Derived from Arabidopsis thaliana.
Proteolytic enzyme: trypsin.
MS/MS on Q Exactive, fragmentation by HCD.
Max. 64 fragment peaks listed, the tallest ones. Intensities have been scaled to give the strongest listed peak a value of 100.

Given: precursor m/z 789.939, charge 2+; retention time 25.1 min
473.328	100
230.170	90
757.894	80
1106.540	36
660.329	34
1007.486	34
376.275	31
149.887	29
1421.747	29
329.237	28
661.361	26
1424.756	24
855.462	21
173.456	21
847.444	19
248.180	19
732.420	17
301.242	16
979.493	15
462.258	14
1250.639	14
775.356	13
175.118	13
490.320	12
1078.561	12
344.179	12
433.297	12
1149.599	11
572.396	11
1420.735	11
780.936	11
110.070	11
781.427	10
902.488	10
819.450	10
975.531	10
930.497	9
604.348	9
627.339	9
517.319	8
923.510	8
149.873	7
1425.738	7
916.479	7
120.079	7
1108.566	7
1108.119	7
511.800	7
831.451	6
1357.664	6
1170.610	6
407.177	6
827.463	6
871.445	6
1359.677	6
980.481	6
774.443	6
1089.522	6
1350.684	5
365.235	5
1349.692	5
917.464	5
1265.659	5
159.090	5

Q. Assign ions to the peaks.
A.
W immonium	159.090
intact tag	230.170
a1	301.242
b1	329.237
y1	376.275
y2	473.328
b3	517.319
y3	572.396
b4	604.348
b5	661.361
y4	732.420
precursor-18^2+	780.936
precursor-17^2+	781.427
a6	819.450
b6	847.444
y6	975.531
b7	1007.486
b8	1106.540
y8	1149.599
y9	1250.639

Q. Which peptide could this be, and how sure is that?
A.
1. [TMT6plex]-VTSSGWC[Carbamidomethyl]VPK[TMT6plex] (99%)